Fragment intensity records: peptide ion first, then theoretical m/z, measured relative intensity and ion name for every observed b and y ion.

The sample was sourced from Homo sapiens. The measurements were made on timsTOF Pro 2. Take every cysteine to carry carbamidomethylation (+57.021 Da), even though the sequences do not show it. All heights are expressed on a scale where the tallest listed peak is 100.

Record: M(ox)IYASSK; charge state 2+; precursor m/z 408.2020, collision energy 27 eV
261.127 (84) b_2
321.177 (100) y_3
392.214 (74) y_4
555.277 (79) y_5
668.361 (61) y_6

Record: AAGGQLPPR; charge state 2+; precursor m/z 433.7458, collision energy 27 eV
369.224 (95) y_3
482.309 (100) y_4
595.320 (83) b_7
667.389 (79) y_6
724.410 (93) y_7
795.447 (29) y_8

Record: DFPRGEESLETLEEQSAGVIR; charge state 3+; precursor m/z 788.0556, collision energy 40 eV
602.362 (77) y_6
730.421 (83) y_7
859.463 (44) y_8
988.506 (49) y_9
1031.479 (70) b_9
1101.590 (56) y_10
1160.522 (100) b_10

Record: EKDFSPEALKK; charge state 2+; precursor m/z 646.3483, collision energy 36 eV
275.208 (35) y_2
373.172 (91) b_3
459.329 (64) y_4
607.272 (55) b_5
685.424 (82) y_6
772.456 (42) y_7
919.525 (50) y_8
1017.489 (54) b_9
1034.552 (100) y_9